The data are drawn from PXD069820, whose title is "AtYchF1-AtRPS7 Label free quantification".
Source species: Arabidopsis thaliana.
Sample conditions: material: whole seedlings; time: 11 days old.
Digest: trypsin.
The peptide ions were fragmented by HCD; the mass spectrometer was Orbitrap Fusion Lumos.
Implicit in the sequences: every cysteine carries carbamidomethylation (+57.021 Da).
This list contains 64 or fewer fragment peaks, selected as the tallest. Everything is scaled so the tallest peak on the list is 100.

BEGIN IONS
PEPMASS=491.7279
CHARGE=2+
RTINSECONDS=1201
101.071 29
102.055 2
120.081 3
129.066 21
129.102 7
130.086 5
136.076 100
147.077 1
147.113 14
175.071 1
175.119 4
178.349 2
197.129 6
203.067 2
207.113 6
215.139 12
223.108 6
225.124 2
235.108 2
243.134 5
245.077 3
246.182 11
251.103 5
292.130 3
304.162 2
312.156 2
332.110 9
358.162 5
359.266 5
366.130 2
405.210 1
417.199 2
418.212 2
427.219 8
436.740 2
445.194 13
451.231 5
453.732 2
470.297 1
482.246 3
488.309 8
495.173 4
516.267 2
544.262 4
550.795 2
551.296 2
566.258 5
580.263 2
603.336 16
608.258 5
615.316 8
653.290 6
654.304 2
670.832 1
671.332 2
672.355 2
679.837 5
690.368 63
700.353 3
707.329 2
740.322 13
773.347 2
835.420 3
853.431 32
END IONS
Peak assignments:
y1 +R: 175.12
y2 +E: 304.16
y3 +F: 451.23
y4 +D: 566.26
y5 +S: 653.29
y6 +S: 740.32
b2 +EL: 243.13
b4 +SS: 417.20
b2-H2O: 225.12
b3-H2O: 312.16
a1: 102.06
a2: 215.14
F immonium: 120.08
Top candidate: ELSSDFER [fairly confident]
Modifications: none | Formula: C41H63N11O17 | Calculated mass: 981.4403 Da | Precursor mass error: +0.9 ppm | Bonds covered: 6 of 7 | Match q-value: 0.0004 | Order taken from the database: E1-L2